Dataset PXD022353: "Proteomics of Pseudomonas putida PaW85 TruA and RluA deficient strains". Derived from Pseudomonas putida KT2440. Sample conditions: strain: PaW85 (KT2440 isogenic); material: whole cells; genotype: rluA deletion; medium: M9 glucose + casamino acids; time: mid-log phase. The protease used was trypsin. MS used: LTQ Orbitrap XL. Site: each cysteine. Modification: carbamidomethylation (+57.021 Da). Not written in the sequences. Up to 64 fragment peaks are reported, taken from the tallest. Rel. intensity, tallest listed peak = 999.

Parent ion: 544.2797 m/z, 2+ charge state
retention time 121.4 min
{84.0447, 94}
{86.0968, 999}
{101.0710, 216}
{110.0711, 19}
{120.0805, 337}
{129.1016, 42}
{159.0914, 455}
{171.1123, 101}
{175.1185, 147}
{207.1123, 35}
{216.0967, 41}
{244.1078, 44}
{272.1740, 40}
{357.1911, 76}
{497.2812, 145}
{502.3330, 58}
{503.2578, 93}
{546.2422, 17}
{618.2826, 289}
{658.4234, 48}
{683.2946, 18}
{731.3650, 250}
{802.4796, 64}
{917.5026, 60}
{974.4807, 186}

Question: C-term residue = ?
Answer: R = arginine.

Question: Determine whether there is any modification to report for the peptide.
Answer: No, there is none to report.

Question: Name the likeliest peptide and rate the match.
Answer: LGWIDQAER [0.99]

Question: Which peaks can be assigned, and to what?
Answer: 84.04 = immonium E-H2O, 86.10 = immonium L/I, 101.07 = immonium Q, 159.09 = immonium W, 171.11 = b2, 175.12 = y1, 244.11 = internal-GW, 357.19 = b3, 503.26 = y4, 618.28 = y5, 731.37 = y6

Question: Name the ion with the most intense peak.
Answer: It is immonium L/I at m/z 86.0968: the immonium ion of leucine or isoleucine.

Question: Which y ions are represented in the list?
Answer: y1, y4, y5 and y6.

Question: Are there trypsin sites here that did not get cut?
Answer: No site was missed.